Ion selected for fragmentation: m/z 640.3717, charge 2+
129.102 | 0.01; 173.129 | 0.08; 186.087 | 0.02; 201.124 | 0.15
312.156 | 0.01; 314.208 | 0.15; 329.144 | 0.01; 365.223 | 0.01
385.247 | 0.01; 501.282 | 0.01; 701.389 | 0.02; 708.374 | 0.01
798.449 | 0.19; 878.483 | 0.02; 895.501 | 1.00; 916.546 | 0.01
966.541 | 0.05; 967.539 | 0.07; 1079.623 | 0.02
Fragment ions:
mz,ion
501.282,y5
701.389,y7
798.449,y8
895.501,y9
966.541,y10
1079.623,y11
201.124,b2
314.208,b3
385.247,b4
878.483,y9-NH3
173.129,a2
Peptide: SLLAPPSLSAAPR
Reliability: very strong
Modifications: none
Elemental formula: C57H98N16O17
Mass error: -0.6 ppm
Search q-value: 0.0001
Residues the ladder does not order: S1-L2, S7-L8, S9-R13

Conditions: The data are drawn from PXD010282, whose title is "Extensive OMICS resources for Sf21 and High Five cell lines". Species listed for the study: Spodoptera frugiperda and Trichoplusia ni. Sample conditions: strain: High Five; material: cells; extract: tryptic peptides, high pH reversed-phase prefractionated; method: MaxQuant Andromeda peak list, HCD FTMS. Cleaved with trypsin. The software merged each recognised isotope cluster into one peak at charge 1.